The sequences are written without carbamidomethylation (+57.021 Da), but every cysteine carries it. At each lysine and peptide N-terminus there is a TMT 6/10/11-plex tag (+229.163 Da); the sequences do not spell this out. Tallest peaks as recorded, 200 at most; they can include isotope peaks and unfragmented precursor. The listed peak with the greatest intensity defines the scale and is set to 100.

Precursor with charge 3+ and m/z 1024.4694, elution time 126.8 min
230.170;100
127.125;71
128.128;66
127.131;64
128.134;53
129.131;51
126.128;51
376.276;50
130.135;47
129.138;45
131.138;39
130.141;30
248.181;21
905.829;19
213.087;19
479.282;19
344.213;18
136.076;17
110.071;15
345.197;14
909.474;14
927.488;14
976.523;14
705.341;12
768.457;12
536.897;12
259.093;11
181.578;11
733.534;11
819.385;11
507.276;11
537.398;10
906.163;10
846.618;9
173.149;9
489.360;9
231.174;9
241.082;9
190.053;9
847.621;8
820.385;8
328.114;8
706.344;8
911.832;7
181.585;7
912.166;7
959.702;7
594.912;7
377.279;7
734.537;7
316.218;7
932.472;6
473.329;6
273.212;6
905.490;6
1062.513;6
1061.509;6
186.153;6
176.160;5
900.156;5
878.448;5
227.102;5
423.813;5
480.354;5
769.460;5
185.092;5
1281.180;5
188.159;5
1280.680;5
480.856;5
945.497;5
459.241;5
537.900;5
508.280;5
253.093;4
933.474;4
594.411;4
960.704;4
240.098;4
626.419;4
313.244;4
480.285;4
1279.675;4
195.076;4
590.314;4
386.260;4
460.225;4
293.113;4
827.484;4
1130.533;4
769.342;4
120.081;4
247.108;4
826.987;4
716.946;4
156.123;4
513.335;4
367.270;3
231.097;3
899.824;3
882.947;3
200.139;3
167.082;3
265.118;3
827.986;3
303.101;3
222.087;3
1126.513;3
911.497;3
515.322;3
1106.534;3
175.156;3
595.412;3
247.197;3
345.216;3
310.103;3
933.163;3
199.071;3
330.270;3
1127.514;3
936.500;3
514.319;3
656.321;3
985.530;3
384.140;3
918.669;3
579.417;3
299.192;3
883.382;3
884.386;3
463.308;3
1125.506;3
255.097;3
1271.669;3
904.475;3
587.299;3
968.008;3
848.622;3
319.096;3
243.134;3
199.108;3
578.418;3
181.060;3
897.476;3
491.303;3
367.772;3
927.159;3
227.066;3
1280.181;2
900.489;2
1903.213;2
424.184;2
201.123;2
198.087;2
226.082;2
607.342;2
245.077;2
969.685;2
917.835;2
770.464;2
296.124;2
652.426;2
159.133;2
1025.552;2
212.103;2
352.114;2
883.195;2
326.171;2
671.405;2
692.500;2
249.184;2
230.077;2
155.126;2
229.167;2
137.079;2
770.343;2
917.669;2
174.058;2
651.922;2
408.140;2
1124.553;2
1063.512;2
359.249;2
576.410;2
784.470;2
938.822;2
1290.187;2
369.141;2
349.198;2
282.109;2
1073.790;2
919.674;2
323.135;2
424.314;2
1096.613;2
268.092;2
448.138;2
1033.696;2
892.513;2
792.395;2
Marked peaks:
y1 +K: 376.276
y2 +K: 733.534
y2^2: 367.270
y3 +I: 846.618
y3^2: 423.813
y4 +I: 959.702
y4^2: 480.354
y5^2 +I: 536.897
y6^2 +D: 594.411
y7^2 +D: 651.922
b1 +N: 344.213
b2 +Y: 507.276
b4 +M(+15.99)D: 769.342
b5 +N: 883.382
b7 +LE: 1125.506
y1-17: 359.249
b3-64: 590.314
b4-64: 705.341
b5-64: 819.385
b6-64: 932.472
b7-64: 1061.509
a1: 316.218
a2: 479.282
imm. Y: 136.076
whole tag: 230.170
tag reporter: 126.128
tag reporter: 127.125
tag reporter: 127.131
tag reporter: 128.128
tag reporter: 128.134
tag reporter: 129.131
tag reporter: 129.138
tag reporter: 130.135
tag reporter: 130.141
tag reporter: 131.138
imm. Y 13C: 137.079
whole tag 13C: 231.174
b1 13C: 345.216
y2^2 13C: 367.772
y1 13C: 377.279
y3^2 13C: 424.314
a2 13C: 480.285
y4^2 13C: 480.856
b2 13C: 508.280
y5^2 13C: 537.398
y5^2 13C2: 537.900
y7^2 13C: 652.426
b4-64 13C: 706.344
y2 13C: 734.537
b4 13C: 770.343
b5-64 13C: 820.385
y3 13C: 847.621
y3 13C2: 848.622
b5 13C: 884.386
b6-64 13C: 933.474
y4 13C: 960.704
b7-64 13C: 1062.513
b7-64 13C2: 1063.512
b7 13C: 1126.513
b7 13C2: 1127.514
ID: NYM(+15.99)DNLES(+79.97)S(+79.97)T(+79.97)EDDIIIKK
P(correct): 95%
Could also be: none close
Elemental formula: C114[13C]12H209N25[15N]3O51P3S
Calculated monoisotopic mass: 3070.3869 Da
Precursor error: -0.2 ppm
Share of listed intensity explained: 61%
Bond coverage: 12 of 17
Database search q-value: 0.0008
Protein's organism: Plasmodium falciparum
Precursor neutral mass: 3070.386 Da
Residues whose order the peaks leave open: M3-D4, L6-E7, S8-E11

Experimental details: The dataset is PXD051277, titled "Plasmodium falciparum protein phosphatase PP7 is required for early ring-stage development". Species of origin: Plasmodium falciparum 3D7. Sample details: strain: 3D7 DiCre PP7-HA:loxP; material: schizonts (saponin-lysed parasite pellet); medium: RPMI 1640 with Albumax II in human erythrocytes; extract: SMOAC phosphopeptide enrichment, basic reversed-phase fractionation; tmt channels: vehicle (DMSO) vs rapamycin-induced PP7 disruption, 5 each; fraction: fraction 4. The proteins underwent trypsin digestion. Fragmentation by HCD; spectra measured on Orbitrap Eclipse.